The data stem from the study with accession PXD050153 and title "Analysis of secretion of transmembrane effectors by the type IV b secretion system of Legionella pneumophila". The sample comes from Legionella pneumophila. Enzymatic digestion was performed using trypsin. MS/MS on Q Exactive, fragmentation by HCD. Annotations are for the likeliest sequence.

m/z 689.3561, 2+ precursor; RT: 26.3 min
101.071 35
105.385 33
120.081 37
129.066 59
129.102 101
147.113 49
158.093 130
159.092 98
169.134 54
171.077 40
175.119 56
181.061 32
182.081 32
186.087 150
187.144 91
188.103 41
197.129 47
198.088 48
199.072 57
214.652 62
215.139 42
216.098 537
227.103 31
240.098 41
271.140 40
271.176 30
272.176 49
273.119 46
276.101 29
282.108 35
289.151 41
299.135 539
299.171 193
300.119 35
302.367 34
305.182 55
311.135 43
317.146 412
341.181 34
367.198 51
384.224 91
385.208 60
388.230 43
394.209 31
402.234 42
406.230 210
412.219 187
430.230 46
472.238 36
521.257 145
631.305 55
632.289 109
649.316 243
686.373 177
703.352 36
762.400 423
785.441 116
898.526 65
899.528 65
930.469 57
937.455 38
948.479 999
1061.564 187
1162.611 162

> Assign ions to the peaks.
948.48 (y8) | 299.14 (b3-H2O) | 216.10 (b2) | 762.40 (y7) | 317.15 (b3) | 649.32 (y6) | 406.23 (y4) | 412.22 (b4-H2O) | 1061.56 (y9) | 1162.61 (y10) | 521.26 (y5) | 632.29 (y6-NH3) | 129.10 (y1-H2O) | 159.09 (Imm-W) | 187.14 (internal-TI-CO) | 199.07 (b2-NH3) | 930.47 (y8-H2O) | 631.31 (y6-H2O) | 305.18 (y3) | 147.11 (y1) | 198.09 (b2-H2O) | 197.13 (internal-TI-H2O) | 430.23 (b4) | 215.14 (internal-TI) | 402.23 (a4) | 188.10 (a2) | 289.15 (a3) | 300.12 (b3-NH3) | 101.07 (Imm-Q)

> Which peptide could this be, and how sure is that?
TNTIWIQDTGTK
Conf.: 0.99

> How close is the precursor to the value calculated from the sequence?
The theoretical value, m/z 689.3541, yields a relative error of +2.9 ppm.

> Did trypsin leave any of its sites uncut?
Zero missed sites.

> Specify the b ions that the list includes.
b2, b3 and b4.

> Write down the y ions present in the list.
y1, y3, y4, y5, y6, y7, y8, y9 and y10.